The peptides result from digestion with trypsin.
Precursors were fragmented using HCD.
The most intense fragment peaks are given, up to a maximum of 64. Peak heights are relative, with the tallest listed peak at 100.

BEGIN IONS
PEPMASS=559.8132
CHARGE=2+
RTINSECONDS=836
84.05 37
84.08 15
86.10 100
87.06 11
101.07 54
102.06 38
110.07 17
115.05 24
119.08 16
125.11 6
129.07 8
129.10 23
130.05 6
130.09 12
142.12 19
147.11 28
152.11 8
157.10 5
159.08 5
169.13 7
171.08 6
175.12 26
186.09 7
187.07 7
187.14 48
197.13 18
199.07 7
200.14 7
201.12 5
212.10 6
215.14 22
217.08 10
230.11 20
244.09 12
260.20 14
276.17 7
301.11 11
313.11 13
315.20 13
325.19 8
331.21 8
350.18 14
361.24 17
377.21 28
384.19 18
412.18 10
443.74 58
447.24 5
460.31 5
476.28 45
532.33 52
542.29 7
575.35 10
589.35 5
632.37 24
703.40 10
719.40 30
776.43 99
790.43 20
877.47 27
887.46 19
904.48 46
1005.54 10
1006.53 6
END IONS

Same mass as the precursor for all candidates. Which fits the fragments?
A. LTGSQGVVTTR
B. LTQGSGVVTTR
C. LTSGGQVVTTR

Candidate B. Per candidate, the matched b and y ions number 9 for A, 11 for B and 9 for C.

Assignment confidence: 0.99
Fragment annotation: 84.05 = Q-NH3 immonium, 86.10 = L/I immonium, 101.07 = Q immonium, 129.10 = internal GV-CO, 157.10 = internal GV, 175.12 = y1, 186.09 = internal QG, 187.14 = a2, 197.13 = b2-H2O, 201.12 = internal VT, 212.10 = internal TQ-H2O, 215.14 = b2, 230.11 = internal TQ, 276.17 = y2, 315.20 = a3, 325.19 = b3-H2O, 377.21 = y3, 443.74 = y9-H2O^2, 476.28 = y4, 575.35 = y5, 632.37 = y6, 719.40 = y7, 776.43 = y8, 887.46 = y9-NH3, 904.48 = y9, 1005.54 = y10